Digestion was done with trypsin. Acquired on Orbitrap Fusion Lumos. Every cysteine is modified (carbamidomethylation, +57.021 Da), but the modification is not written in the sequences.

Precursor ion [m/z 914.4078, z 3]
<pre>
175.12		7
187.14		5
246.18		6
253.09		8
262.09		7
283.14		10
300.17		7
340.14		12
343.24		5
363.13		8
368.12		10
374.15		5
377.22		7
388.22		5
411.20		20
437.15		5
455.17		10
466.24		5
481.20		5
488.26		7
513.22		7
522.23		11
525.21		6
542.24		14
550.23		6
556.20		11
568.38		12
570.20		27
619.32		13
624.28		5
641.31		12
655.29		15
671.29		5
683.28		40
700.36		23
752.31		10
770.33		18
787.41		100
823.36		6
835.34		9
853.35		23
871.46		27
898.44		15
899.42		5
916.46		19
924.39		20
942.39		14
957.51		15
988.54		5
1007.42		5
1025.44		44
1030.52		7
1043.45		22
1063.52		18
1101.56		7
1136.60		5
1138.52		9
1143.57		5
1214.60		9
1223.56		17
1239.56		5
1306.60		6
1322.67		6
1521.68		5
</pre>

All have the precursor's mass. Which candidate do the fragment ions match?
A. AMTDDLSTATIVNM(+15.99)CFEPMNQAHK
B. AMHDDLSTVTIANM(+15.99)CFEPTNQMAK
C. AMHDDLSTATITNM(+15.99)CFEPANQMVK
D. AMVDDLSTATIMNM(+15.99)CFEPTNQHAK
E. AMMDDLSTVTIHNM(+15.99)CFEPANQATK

AMHDDLSTATITNM(+15.99)CFEPANQMVK, listed as C.

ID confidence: firm
Identified fragments: 787.41 y7, 1025.44 b10-H2O, 683.28 b6, 570.20 b5, 853.35 b8-H2O, 1043.45 b10, 411.20 internal-PANQ, 924.39 b9-H2O, 916.46 y8, 1063.52 y9, 1223.56 y10, 655.29 a6, 898.44 y8-H2O, 942.39 b9, 542.24 internal-PANQM, 619.32 y5, 641.31 internal-PANQMV, 340.14 b3, 522.23 b10²⁺, 283.14 internal-PAN, 368.12 internal-HDD, 752.31 b7-H2O, 455.17 b4, 1138.52 b11-H2O, 253.09 internal-HD, 363.13 internal-TNM(+15.99), 513.22 b10-H2O²⁺, 488.26 y4-NH3, 377.22 y3, 262.09 internal-NM(+15.99), 246.18 y2, 1306.60 y11-CH4SO, 1521.68 y13-CH4SO, 374.15 internal-NQM, 1239.56 b12-H2O, 481.20 internal-HDDL, 437.15 internal-CFE